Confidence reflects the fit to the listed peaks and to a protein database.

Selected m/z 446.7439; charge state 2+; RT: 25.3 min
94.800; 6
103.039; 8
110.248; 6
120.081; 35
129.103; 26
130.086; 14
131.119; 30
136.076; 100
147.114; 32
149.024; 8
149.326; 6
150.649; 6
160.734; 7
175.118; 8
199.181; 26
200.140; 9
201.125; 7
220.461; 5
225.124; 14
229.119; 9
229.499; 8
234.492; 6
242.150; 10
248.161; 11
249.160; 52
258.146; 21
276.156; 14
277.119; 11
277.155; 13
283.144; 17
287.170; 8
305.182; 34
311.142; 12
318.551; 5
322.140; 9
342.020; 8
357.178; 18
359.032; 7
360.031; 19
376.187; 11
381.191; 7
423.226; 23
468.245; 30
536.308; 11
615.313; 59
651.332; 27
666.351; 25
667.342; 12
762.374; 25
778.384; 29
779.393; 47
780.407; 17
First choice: LQDLFEK (confidence 65%); or LQDIFEK (confidence 35%)
Neutral mass: 891.473 Da
Peak identities under the best match: y6+ at 779.393 | Imm-F at 120.081 | y1+ at 147.114 | y5+ at 651.332 | y1-H2O+ at 129.103 | y6-NH3+ at 762.374 | y3+ at 423.226 | y2-H2O+ at 258.146 | b3+ at 357.178 | y1-NH3+ at 130.086 | y2+ at 276.156 | b2-NH3+ at 225.124 | int DLF at 376.187 | y4+ at 536.308 | b2+ at 242.150 | y6-H2O++ at 381.191

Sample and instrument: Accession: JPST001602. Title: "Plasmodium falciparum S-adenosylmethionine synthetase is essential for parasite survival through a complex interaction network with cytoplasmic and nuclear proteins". The sample: organism: Plasmodium falciparum; strain: NF54; extract: streptavidin pull-down of biotinylated proteins; method: nanoLC-MS/MS Orbitrap Exploris 480 DDA positive mode. For digestion, trypsin was used. The fragmentation method was HCD.